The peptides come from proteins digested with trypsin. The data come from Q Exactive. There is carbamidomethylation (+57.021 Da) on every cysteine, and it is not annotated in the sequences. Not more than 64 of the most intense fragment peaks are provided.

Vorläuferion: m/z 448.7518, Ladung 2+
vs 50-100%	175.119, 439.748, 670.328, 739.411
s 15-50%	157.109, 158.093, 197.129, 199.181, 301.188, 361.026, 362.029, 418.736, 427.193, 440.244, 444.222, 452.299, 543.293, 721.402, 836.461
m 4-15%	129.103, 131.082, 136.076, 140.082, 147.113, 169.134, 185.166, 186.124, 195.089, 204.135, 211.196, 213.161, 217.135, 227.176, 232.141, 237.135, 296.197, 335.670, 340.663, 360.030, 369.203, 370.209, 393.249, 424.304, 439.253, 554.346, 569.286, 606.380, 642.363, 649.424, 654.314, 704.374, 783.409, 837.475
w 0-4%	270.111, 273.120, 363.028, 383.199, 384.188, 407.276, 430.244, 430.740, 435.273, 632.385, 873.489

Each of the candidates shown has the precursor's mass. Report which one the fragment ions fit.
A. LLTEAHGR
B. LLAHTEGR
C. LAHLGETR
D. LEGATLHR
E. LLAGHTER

Result: A, LLTEAHGR.

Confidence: high
Assigned peaks:
157.109	y1-H2O
158.093	y1-NH3
175.119	y1
199.181	a2
227.176	b2
232.141	y2
335.670	y6 2+
369.203	y3
383.199	y7-H2O 2+
439.253	b4-H2O
439.748	prec-H2O 2+
440.244	y4
569.286	y5
670.328	y6
704.374	b7-H2O
783.409	y7